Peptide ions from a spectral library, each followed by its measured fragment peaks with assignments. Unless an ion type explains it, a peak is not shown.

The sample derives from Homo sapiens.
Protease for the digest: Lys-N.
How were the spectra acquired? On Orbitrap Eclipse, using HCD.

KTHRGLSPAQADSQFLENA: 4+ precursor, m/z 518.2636
    120.081=999 (immonium F)
    187.071=211 (y2-NH3+)
    204.098=160 (y2+)
    390.728=337 (b7++)
    450.570=161 (b13+++)
    465.763=138 (b9-H2O++)
    474.772=699 (b9++)
    530.298=134 (b10-NH3++)
    538.800=556 (b10++)
    574.317=180 (b11++)
    623.321=138 (b12-NH3++)
    631.830=318 (b12++)
    666.345=137 (b13-H2O++)
    666.843=209 (b13-NH3++)
    675.351=224 (b13++)
    730.372=166 (b14-H2O++)
    730.872=269 (b14-NH3++)
    739.373=472 (b14++)
    804.411=137 (b15-NH3++)
    812.918=238 (b15++)
    813.415=274 (b15++ isotope)
Certainty: confident